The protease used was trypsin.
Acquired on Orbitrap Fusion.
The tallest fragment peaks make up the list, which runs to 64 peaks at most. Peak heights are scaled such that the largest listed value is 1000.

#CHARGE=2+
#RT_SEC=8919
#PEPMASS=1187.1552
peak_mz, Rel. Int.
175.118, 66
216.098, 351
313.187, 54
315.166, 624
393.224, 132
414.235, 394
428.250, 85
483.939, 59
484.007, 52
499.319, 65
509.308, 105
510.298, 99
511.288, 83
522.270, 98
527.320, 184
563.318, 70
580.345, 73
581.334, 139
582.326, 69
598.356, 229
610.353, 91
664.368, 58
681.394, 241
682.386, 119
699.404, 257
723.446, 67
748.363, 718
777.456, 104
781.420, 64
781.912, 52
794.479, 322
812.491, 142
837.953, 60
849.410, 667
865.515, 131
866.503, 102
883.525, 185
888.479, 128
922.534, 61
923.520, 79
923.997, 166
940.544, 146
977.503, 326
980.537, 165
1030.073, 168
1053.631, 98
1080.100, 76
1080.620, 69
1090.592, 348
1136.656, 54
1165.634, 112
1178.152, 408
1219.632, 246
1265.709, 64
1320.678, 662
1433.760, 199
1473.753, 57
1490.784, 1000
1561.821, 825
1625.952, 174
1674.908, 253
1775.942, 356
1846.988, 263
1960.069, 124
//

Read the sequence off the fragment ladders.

The precursor, m/z 1187.1552 with charge state 2+, has neutral mass 2372.296 Da.

We read the y series from the C-terminus, starting from water plus a proton (19.018):
y1 175.118: +156.100 = R
y3 393.224: +218.106 = maybe A + F; order not shown
y4 522.270: +129.046 = E
y6 748.363: +226.093 = maybe E + P; order not shown
y7 849.410: +101.047 = T
y8 977.503: +128.093 = K
y9 1090.592: +113.089 = L/I
y10 1219.632: +129.040 = E
y11 1320.678: +101.046 = T
y12 1433.760: +113.082 = L/I
y13 1490.784: +57.024 = G
y14 1561.821: +71.037 = A
y15 1674.908: +113.087 = L/I
y16 1775.942: +101.034 = T
y17 1846.988: +71.046 = A
y18 1960.069: +113.081 = L/I
From the last y ion up to MH+: 413.23 = an unread stretch

b ladder (N-terminus first), start = proton (1.007):
b2 216.098: +215.091 = maybe N + T, or Q + S; order not shown
b3 315.166: +99.068 = V
b4 414.235: +99.069 = V
b5 527.320: +113.085 = L/I
b6 598.356: +71.036 = A
b7 699.404: +101.048 = T
b8 812.491: +113.087 = L/I
b9 883.525: +71.034 = A
b10 940.544: +57.019 = G
b11 1053.631: +113.087 = L/I
b? 1625.952: +572.321 = an unread stretch

What the steps support is [215.091]VVLATLAGLTELKT[226.093]E[218.106]R; they leave the rest open. Mass does not tell L from I, so L stands for either.

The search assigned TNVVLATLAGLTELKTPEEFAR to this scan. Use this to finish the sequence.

The gap of 215.091 is TN, calculated 215.091.
The gap of 226.093 is PE, calculated 226.095.
The gap of 218.106 is FA, calculated 218.106.
Its calculated mass is 2372.295 Da, and the precursor gives 2372.296.

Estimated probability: 0.99
Fragment ions:
ion	m/z
y1	175.118
b2	216.098
internal NVV	313.187
b3	315.166
y3	393.224
b4	414.235
b5-H2O	509.308
b5-NH3	510.298
y4	522.270
b5	527.320
b6-H2O	580.345
b6-NH3	581.334
b6	598.356
b7-H2O	681.394
b7	699.404
y6	748.363
y14^2	781.420
b8-H2O	794.479
b8	812.491
y15^2	837.953
y7	849.410
b9-H2O	865.515
b9-NH3	866.503
b9	883.525
y16^2	888.479
b10-H2O	922.534
b10-NH3	923.520
y17^2	923.997
b10	940.544
y8	977.503
y18^2	980.537
y19^2	1030.073
b11	1053.631
y9	1090.592
b12-H2O	1136.656
prec-H2O^2	1178.152
y10	1219.632
b13-H2O	1265.709
y11	1320.678
y12	1433.760
y13-NH3	1473.753
y13	1490.784
y14	1561.821
b16	1625.952
y15	1674.908
y16	1775.942
y17	1846.988
y18	1960.069